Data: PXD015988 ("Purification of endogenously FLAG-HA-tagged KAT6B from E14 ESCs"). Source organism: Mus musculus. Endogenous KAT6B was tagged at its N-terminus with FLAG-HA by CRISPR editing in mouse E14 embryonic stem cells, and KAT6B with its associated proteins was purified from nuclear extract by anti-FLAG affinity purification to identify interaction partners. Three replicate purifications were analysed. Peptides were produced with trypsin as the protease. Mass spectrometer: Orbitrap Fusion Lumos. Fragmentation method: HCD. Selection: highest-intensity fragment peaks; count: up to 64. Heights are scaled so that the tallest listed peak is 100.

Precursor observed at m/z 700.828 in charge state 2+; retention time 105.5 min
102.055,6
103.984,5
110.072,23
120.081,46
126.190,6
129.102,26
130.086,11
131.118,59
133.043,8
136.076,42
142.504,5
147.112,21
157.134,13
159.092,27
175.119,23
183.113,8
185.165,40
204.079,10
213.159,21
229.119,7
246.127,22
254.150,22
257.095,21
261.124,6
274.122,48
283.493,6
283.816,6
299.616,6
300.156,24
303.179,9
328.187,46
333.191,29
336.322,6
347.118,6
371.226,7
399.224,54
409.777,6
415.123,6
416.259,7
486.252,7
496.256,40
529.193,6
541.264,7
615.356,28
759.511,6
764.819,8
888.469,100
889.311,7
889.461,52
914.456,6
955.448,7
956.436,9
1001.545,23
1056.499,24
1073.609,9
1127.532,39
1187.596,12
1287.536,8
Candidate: LC[+57.0215]ATC[+57.0215]WLYWK [0.99]
Share of listed intensity explained: 30%
Order taken from the database: L1-C2, C5-L7
Annotated peaks:
147.112  y1 +K
333.191  y2 +W
496.256  y3 +Y
955.448  y6 +C[+57.0215]WL
1056.499  y7 +T
1127.532  y8 +A
274.122  b2 +LC[+57.0215]
129.102  y1-H2O
130.086  y1-NH3
246.127  a2
133.043  immonium C(cam)
136.076  immonium Y
159.092  immonium W
Looks chimeric with: VLDAIWSGAALGAR, charge 2, m/z 700.39; its peaks: y1 175.119, b2 213.159, y3 303.179, b3 328.187, b4 399.224, y4 416.259, y7 615.356, y9 888.469, y10 1001.545